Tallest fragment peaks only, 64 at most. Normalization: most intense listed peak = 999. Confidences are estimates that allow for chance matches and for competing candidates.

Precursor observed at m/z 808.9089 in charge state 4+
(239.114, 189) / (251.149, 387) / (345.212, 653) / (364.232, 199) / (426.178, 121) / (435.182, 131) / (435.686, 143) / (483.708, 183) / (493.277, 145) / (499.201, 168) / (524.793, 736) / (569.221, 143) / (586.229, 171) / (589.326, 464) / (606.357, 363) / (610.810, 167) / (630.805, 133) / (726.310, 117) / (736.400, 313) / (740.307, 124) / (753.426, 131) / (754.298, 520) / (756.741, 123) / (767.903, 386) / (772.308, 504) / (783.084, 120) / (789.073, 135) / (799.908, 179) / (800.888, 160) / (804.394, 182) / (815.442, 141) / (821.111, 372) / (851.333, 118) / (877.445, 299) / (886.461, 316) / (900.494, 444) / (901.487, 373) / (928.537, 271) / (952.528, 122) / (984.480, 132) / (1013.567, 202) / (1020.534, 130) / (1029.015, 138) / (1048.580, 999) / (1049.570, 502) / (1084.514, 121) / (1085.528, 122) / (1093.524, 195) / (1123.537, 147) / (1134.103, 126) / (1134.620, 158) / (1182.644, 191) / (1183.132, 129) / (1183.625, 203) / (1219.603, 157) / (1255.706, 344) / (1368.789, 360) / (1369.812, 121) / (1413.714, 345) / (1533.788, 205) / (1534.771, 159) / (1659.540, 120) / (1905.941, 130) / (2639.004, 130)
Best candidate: EMTHSWPPPLTAIHTPSTAEPSKFPFPTK, 0.90
Backbone bonds with an ion: 11 of 28
Source protein: AF4/FMR2 family member 1 (AFF1, P51825)
Location: 362-390
Protein's organism: Homo sapiens
Residues whose order the peaks leave open: E1-H4, P9-I13, H14-T15, P16-E20, P21-K23, P25-F26, P27-K29
Peaks accounted for:
(239.114, 189) [internal TH] / (251.149, 387) [internal IH] / (345.212, 653) [y3] / (364.232, 199) [n/a] / (426.178, 121) [b7-H2O++] / (435.182, 131) [b7++] / (435.686, 143) [b7++ 13C] / (483.708, 183) [b8++] / (493.277, 145) [n/a] / (499.201, 168) [b4] / (524.793, 736) [y9++] / (569.221, 143) [n/a] / (586.229, 171) [b5] / (589.326, 464) [y5] / (606.357, 363) [n/a] / (610.810, 167) [n/a] / (630.805, 133) [n/a] / (726.310, 117) [n/a] / (736.400, 313) [y6] / (740.307, 124) [n/a] / (753.426, 131) [n/a] / (754.298, 520) [b6-H2O] / (756.741, 123) [n/a] / (767.903, 386) [n/a] / (772.308, 504) [b6] / (783.084, 120) [n/a] / (789.073, 135) [n/a] / (799.908, 179) [n/a] / (800.888, 160) [n/a] / (804.394, 182) [parent-H2O++++] / (815.442, 141) [n/a] / (821.111, 372) [y23+++] / (851.333, 118) [n/a] / (877.445, 299) [y16-H2O++] / (886.461, 316) [y16++] / (900.494, 444) [n/a] / (901.487, 373) [n/a] / (928.537, 271) [n/a] / (952.528, 122) [n/a] / (984.480, 132) [n/a] / (1013.567, 202) [n/a] / (1020.534, 130) [y19-NH3++] / (1029.015, 138) [n/a] / (1048.580, 999) [y9] / (1049.570, 502) [n/a] / (1084.514, 121) [n/a] / (1085.528, 122) [n/a] / (1093.524, 195) [n/a] / (1123.537, 147) [n/a] / (1134.103, 126) [y21++] / (1134.620, 158) [n/a] / (1182.644, 191) [y22++] / (1183.132, 129) [n/a] / (1183.625, 203) [n/a] / (1219.603, 157) [n/a] / (1255.706, 344) [n/a] / (1368.789, 360) [n/a] / (1369.812, 121) [n/a] / (1413.714, 345) [n/a] / (1533.788, 205) [y14] / (1534.771, 159) [b28-H2O++] / (1659.540, 120) [n/a] / (1905.941, 130) [n/a] / (2639.004, 130) [n/a]

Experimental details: The sample was sourced from Homo sapiens. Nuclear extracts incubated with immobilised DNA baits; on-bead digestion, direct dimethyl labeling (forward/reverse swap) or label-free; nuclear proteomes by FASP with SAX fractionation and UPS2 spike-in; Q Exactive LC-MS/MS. Recorded for this sample: strain: K562; treatment: none (nuclear proteome); extract: nuclear extract, FASP digest; method: label-free, SAX fractionation; fraction: SAX pH 6. Peptides were produced with trypsin as the protease. The data were collected using HCD fragmentation.